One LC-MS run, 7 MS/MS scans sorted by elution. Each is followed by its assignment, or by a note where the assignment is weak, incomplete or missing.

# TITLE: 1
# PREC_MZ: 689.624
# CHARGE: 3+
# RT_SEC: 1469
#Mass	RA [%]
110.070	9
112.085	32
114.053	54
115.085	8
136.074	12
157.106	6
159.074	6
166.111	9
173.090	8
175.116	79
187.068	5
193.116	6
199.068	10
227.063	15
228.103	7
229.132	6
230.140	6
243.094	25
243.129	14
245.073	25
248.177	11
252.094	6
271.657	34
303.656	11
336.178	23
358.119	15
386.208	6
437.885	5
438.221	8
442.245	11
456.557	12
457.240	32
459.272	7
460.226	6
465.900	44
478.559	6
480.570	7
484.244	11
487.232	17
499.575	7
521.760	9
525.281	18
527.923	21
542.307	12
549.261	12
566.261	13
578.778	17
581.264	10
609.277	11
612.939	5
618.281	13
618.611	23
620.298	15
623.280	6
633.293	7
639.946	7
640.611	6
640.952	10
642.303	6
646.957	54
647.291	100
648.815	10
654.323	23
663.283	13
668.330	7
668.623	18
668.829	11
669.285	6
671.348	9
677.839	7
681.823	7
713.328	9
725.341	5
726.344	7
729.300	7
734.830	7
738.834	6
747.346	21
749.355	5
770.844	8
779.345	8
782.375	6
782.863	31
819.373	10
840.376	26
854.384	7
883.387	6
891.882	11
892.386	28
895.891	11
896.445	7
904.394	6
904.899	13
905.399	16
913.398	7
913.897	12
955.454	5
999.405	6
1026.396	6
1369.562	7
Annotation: {"175.116": "y1", "166.111": "y2^2+", "459.272": "y3", "230.140": "y3^2+", "303.656": "y4^2+", "114.053": "b1", "243.094": "b2", "358.119": "b3", "157.106": "y1-H2O", "442.245": "y3-NH3", "542.307": "y4-CH4SO", "271.657": "y4-CH4SO^2+", "671.348": "y5-CH4SO", "1026.396": "b9-CH4SO", "112.085": "Imm-R-NH3"}
Sequence: [+42.0106]-AEDADM[+15.9949]RNELEEM[+15.9949]QRR (confidence 90%)
PTMs: acetylation on the N-terminus, oxidation on M6 and oxidation on M13; Molecular formula: C79H131N27O34S2; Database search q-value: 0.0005; Measured neutral mass: 2065.850 Da

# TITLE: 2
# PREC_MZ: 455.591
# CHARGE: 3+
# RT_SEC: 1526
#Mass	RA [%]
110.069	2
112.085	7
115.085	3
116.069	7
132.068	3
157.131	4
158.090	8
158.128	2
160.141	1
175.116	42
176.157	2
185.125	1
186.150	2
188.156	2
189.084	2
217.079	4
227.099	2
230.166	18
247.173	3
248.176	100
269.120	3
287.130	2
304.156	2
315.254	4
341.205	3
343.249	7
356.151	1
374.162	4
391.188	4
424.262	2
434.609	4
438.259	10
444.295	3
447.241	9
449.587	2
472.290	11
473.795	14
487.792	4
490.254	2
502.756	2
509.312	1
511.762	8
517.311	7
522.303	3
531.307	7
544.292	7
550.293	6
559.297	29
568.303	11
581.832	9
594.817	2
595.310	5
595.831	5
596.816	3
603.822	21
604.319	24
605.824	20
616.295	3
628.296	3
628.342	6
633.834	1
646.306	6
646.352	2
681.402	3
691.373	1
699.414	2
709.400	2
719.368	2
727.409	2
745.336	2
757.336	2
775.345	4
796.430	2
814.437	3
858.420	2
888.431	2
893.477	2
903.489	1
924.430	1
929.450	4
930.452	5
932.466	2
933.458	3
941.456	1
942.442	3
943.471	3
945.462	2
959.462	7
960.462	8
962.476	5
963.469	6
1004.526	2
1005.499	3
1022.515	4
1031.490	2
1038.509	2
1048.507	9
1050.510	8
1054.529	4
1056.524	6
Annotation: {"175.116": "y1", "893.477": "y5", "447.241": "y5^2+", "1022.515": "y6", "511.762": "y6^2+", "343.249": "b1", "472.290": "b2", "719.368": "b4", "595.831": "b6^2+", "158.090": "y1-NH3", "1004.526": "y6-H2O", "1005.499": "y6-NH3", "502.756": "y6-H2O^2+", "315.254": "a1", "444.295": "a2", "449.587": "precursor-H2O^3+", "112.085": "Imm-R-NH3", "230.166": "whole tag"}
Sequence: [+229.1629]-LESC[+57.0215]NK[+229.1629]R (confidence 80%)
Measured neutral mass: 1363.751 Da

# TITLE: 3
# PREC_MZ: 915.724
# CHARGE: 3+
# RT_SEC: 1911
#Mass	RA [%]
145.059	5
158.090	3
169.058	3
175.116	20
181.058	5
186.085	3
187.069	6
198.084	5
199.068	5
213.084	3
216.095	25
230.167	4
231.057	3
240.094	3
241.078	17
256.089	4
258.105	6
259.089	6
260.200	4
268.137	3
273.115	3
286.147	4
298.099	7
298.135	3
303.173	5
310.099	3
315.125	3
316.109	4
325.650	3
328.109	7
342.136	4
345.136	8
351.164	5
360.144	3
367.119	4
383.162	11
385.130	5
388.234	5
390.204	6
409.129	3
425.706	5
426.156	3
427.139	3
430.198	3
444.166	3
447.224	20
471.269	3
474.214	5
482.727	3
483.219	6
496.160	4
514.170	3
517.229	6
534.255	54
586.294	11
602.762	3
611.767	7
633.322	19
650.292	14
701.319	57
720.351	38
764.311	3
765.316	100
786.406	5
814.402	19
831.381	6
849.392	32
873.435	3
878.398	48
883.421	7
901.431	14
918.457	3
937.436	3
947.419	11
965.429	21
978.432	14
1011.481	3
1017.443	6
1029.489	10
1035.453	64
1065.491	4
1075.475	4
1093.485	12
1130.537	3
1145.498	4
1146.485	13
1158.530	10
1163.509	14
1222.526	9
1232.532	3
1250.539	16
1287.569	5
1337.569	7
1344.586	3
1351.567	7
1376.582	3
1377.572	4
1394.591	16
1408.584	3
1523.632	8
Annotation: {"175.116": "y1", "303.173": "y2", "390.204": "y3", "447.224": "y4", "534.255": "y5", "633.322": "y6", "720.351": "y7", "849.392": "y8", "978.432": "y9", "1035.453": "y10", "1163.509": "y11", "1250.539": "y12", "1337.569": "y13", "1394.591": "y14", "1523.632": "y15", "388.234": "b2", "650.292": "b4", "765.316": "b5", "878.398": "b6", "965.429": "b7", "1093.485": "b8", "1222.526": "b9", "1351.567": "b10", "1408.584": "b11", "158.090": "y1-NH3", "286.147": "y2-NH3", "430.198": "y4-NH3", "517.229": "y5-NH3", "831.381": "y8-H2O", "1017.443": "y10-H2O", "1145.498": "y11-H2O", "1146.485": "y11-NH3", "1232.532": "y12-H2O", "1376.582": "y14-H2O", "1377.572": "y14-NH3", "471.269": "b3-CH4SO", "586.294": "b4-CH4SO", "701.319": "b5-CH4SO", "814.402": "b6-CH4SO", "901.431": "b7-CH4SO", "947.419": "b7-H2O", "1029.489": "b8-CH4SO", "1075.475": "b8-H2O", "1158.530": "b9-CH4SO", "1287.569": "b10-CH4SO", "1344.586": "b11-CH4SO", "937.436": "a7", "1065.491": "a8", "145.059": "GS internal", "169.058": "EG-H2O internal", "186.085": "QG internal", "187.069": "EG internal", "198.084": "SQ-H2O internal", "216.095": "SQ internal", "231.057": "DD internal", "240.094": "QE-H2O internal", "241.078": "EE-H2O internal", "258.105": "QE internal", "259.089": "EE internal", "273.115": "SQG internal", "298.099": "EEG-H2O internal", "315.125": "QGE internal", "316.109": "EEG internal", "345.136": "SQE internal", "360.144": "GSSQ internal", "444.166": "QEEG internal", "230.167": "whole tag"}
Sequence: [+229.1629]-GTM[+15.9949]DDISQEEGSSQGEESVSGSQR (confidence 99%)
PTMs: a TMT 6/10/11-plex tag on the N-terminus and oxidation on M3; Molecular formula: C103[13C]4H174N31[15N]O50S; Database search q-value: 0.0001; Measured neutral mass: 2744.150 Da

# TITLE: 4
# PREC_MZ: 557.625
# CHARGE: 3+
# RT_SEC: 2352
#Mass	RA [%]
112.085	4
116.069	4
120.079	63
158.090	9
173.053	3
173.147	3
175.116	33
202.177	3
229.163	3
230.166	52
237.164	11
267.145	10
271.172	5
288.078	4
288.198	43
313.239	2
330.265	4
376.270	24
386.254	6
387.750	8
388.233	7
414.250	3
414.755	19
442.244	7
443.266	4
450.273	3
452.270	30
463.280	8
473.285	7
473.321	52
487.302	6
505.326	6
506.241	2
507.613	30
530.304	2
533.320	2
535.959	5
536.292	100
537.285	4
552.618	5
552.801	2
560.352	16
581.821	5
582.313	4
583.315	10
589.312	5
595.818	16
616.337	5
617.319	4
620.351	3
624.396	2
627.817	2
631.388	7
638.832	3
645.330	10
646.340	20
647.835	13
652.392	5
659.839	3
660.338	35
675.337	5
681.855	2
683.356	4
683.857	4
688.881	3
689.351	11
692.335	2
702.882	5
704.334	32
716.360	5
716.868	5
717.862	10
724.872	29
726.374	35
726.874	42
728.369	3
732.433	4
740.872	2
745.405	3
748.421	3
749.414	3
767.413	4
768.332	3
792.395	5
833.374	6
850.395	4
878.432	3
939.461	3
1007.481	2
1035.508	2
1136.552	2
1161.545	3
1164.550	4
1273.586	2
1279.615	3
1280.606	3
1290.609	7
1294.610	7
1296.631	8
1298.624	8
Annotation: {"175.116": "y1", "288.198": "y2", "387.750": "y4^2+", "452.270": "y5^2+", "583.315": "y7^2+", "647.835": "y8^2+", "506.241": "b2", "768.332": "b4", "627.817": "b6^2+", "692.335": "b7^2+", "158.090": "y1-NH3", "271.172": "y2-NH3", "443.266": "y5-H2O^2+", "638.832": "y8-H2O^2+", "442.244": "b2-CH4SO", "589.312": "b3-CH4SO", "704.334": "b4-CH4SO", "833.374": "b5-CH4SO", "536.292": "precursor-CH4SO^3+", "616.337": "EK[+229.1629]E internal", "112.085": "Imm-R-NH3", "120.079": "Imm-F", "230.166": "whole tag"}
Sequence: [+229.1629]-M[+15.9949]EFDEK[+229.1629]ELR (confidence 99%)
PTMs: a TMT 6/10/11-plex tag on the N-terminus, oxidation on M1 and a TMT 6/10/11-plex tag on K6; Molecular formula: C67[13C]8H121N15[15N]2O23S; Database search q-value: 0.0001; Measured neutral mass: 1669.853 Da

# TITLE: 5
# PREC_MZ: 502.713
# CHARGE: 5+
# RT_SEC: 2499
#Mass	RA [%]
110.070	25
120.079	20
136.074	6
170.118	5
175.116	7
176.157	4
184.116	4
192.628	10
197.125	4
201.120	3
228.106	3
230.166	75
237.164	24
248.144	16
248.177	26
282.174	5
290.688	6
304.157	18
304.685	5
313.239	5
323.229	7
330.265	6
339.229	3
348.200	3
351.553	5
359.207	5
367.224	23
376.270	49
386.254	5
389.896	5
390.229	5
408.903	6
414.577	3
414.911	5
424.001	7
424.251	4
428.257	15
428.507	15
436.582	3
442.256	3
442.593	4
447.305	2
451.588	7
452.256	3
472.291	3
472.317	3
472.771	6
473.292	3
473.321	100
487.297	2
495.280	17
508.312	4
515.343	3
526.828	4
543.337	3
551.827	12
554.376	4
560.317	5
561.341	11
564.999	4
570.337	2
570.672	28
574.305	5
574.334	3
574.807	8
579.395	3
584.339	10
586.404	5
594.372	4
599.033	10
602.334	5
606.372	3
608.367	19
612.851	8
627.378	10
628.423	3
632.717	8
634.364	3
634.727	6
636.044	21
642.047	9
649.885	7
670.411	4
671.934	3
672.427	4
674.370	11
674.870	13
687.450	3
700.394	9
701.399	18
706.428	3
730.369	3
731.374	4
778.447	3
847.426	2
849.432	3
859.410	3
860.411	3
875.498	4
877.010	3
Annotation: {"376.270": "y1", "473.321": "y2", "237.164": "y2^2+", "586.404": "y3", "687.450": "y4", "579.395": "y6^2+", "671.934": "y8^2+", "634.727": "y11^3+", "672.427": "y12^3+", "367.224": "b1", "184.116": "b1^2+", "495.280": "b2", "248.144": "b2^2+", "608.367": "b3", "304.685": "b3^2+", "348.200": "b4^2+", "526.828": "b5^2+", "351.553": "b5^3+", "584.339": "b6^2+", "389.896": "b6^3+", "612.851": "b7^2+", "408.903": "b7^3+", "451.588": "b8^3+", "570.672": "b9^3+", "642.047": "b11^3+", "339.229": "a1", "201.120": "LS internal", "543.337": "GQK[+229.1629] internal", "560.317": "SK[+229.1629]D internal", "110.070": "Imm-H", "230.166": "whole tag", "390.229": "b6^3+ 13C"}
Sequence: [+229.1629]-HQLSK[+229.1629]DGQK[+229.1629]LTLPK[+229.1629] (confidence 99%)
PTMs: a TMT 6/10/11-plex tag on the N-terminus, a TMT 6/10/11-plex tag on K5, a TMT 6/10/11-plex tag on K9 and a TMT 6/10/11-plex tag on K14; Molecular formula: C102[13C]16H201N25[15N]4O29; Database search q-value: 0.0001; Measured neutral mass: 2508.529 Da

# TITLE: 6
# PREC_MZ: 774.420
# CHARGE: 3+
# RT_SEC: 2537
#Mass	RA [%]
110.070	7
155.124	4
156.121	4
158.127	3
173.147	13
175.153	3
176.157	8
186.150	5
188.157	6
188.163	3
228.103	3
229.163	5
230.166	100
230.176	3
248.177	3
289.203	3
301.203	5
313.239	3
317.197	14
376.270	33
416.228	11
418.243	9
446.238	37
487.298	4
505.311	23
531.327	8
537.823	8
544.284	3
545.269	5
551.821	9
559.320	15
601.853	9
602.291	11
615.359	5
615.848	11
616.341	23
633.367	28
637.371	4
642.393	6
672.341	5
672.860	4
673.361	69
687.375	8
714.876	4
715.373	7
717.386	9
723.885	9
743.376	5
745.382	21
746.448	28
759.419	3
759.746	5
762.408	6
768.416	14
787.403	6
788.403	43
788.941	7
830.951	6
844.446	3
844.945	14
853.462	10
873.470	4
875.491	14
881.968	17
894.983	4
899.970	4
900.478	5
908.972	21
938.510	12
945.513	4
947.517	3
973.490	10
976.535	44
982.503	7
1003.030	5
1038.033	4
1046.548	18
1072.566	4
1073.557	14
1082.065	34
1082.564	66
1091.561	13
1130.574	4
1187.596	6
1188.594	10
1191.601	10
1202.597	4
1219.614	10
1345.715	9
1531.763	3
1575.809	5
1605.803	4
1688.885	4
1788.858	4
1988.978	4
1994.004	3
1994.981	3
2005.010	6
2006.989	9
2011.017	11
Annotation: {"376.270": "y1", "505.311": "y2", "633.367": "y3", "746.448": "y4", "875.491": "y5", "976.535": "y6", "1091.561": "y7", "1219.614": "y8", "788.941": "y9^2+", "853.462": "y10^2+", "881.968": "y11^2+", "938.510": "y12^2+", "1003.030": "y13^2+", "317.197": "b1", "446.238": "b2", "559.320": "b3", "616.341": "b4", "745.382": "b5", "551.821": "b6^2+", "615.848": "b7^2+", "1345.715": "b8", "673.361": "b8^2+", "723.885": "b9^2+", "1575.809": "b10", "788.403": "b10^2+", "1688.885": "b11", "844.945": "b11^2+", "908.972": "b12^2+", "973.490": "b13^2+", "487.298": "y2-H2O", "615.359": "y3-H2O", "1073.557": "y7-H2O", "1202.597": "y8-NH3", "714.876": "b9-H2O^2+", "715.373": "b9-NH3^2+", "899.970": "b12-H2O^2+", "289.203": "a1", "418.243": "a2", "531.327": "a3", "717.386": "a5", "768.416": "precursor-H2O^3+", "230.166": "whole tag", "900.478": "b12-H2O^2+ 13C"}
Sequence: [+229.1629]-SEIGEK[+229.1629]QDTELQEK[+229.1629] (confidence 99%)
PTMs: a TMT 6/10/11-plex tag on the N-terminus, a TMT 6/10/11-plex tag on K6 and a TMT 6/10/11-plex tag on K14; Molecular formula: C91[13C]12H172N21[15N]3O35; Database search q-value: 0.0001; Measured neutral mass: 2320.238 Da

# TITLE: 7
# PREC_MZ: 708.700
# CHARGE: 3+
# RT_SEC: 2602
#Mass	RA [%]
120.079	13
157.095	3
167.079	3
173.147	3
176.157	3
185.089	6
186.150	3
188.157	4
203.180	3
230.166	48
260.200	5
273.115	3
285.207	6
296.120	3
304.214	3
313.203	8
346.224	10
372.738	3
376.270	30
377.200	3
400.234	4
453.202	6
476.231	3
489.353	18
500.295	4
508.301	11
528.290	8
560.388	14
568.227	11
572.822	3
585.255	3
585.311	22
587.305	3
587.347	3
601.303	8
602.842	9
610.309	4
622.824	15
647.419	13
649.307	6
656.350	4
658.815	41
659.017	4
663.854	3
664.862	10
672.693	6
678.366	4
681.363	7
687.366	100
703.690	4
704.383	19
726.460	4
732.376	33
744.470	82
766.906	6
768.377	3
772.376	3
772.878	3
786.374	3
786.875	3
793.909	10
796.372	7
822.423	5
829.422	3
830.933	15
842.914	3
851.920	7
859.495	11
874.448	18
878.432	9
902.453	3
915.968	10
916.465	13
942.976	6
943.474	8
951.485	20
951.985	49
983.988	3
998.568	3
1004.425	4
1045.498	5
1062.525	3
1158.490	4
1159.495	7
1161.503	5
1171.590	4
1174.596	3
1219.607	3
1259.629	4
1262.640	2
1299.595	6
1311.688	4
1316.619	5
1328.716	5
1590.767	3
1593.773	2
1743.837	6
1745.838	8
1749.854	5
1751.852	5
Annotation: {"376.270": "y1", "489.353": "y2", "560.388": "y3", "647.419": "y4", "744.470": "y5", "372.738": "y5^2+", "859.495": "y6", "508.301": "y7^2+", "572.822": "y8^2+", "1328.716": "y10", "664.862": "y10^2+", "766.906": "y12^2+", "830.933": "y13^2+", "874.448": "y14^2+", "377.200": "b1", "649.307": "b4", "796.372": "b5", "726.460": "y5-H2O", "998.568": "y7-NH3", "1311.688": "y10-NH3", "656.350": "y10-NH3^2+", "822.423": "y13-NH3^2+", "400.234": "b2-CH4SO", "528.290": "b3-CH4SO", "585.311": "b4-CH4SO", "732.376": "b5-CH4SO", "1045.498": "b8-CH4SO", "1316.619": "b10-CH4SO", "768.377": "a5", "687.366": "precursor-CH4SO^3+", "273.115": "SQG internal", "585.255": "PSERD internal", "120.079": "Imm-F", "230.166": "whole tag"}
Sequence: [+229.1629]-M[+15.9949]SQGFPSERDPSALK[+229.1629] (confidence 99%)
PTMs: a TMT 6/10/11-plex tag on the N-terminus, oxidation on M1 and a TMT 6/10/11-plex tag on K15; Molecular formula: C86[13C]8H152N22[15N]2O29S; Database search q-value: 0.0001; Measured neutral mass: 2123.078 Da

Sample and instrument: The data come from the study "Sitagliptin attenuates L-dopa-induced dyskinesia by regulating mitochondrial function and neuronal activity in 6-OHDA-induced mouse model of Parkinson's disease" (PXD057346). Material from Mus musculus was analysed. Recorded for this sample: run type: fraction series; material: striatum; mixed conditions: vehicle + L-dopa and sitagliptin + L-dopa; fraction: fraction 01. The protease here was trypsin. MS/MS on Orbitrap Exploris 240, fragmentation by HCD.